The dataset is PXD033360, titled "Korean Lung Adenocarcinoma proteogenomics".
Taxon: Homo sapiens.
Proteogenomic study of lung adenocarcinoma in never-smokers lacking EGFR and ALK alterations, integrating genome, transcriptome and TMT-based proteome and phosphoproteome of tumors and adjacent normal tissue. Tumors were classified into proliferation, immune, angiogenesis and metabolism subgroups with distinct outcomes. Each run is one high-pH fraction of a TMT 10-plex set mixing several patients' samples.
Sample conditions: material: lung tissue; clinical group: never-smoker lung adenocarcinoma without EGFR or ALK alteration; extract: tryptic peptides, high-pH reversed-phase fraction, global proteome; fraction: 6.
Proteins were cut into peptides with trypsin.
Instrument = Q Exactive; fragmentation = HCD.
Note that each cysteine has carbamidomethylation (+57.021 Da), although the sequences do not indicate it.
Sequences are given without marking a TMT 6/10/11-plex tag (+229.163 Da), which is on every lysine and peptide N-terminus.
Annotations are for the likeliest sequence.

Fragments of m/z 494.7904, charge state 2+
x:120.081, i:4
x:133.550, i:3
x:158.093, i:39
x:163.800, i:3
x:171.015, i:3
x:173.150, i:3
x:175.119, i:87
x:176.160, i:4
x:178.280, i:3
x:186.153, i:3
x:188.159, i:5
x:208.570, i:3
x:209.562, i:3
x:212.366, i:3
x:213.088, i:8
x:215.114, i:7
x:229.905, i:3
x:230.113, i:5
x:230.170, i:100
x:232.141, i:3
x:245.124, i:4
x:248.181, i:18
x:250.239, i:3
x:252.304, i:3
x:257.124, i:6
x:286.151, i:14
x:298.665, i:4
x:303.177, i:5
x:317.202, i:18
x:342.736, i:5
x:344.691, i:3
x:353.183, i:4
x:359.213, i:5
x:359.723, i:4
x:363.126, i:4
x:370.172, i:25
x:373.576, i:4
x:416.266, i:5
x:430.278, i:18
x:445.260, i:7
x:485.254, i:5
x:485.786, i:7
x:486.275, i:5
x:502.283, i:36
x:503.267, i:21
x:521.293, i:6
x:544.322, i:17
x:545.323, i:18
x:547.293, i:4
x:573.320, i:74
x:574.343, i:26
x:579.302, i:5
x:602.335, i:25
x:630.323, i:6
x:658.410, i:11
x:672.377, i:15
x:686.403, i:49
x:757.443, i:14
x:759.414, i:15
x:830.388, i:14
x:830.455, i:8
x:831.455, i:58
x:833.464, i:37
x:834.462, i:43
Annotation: 175.119 y1 | 232.141 y2 | 303.177 y3 | 416.266 y4 | 544.322 y6 | 672.377 y7 | 317.202 b1 | 445.260 b2 | 502.283 b3 | 573.320 b4 | 686.403 b5 | 757.443 b6 | 158.093 y1-NH3 | 215.114 y2-NH3 | 286.151 y3-NH3 | 485.254 b3-NH3 | 545.323 a4 | 658.410 a5 | 485.786 precursor-H2O++ | 486.275 precursor-NH3++ | 257.124 int QGA | 230.170 whole tag
Sequence: SQGALAGR 99%
Mods: only the fixed ones
Share of listed intensity explained: 56%
From protein: Receptor expression-enhancing protein 4 (REEP4, Q9H6H4)
Position in protein: 140-147
Taxon: Homo sapiens
Stretches of unproven order: none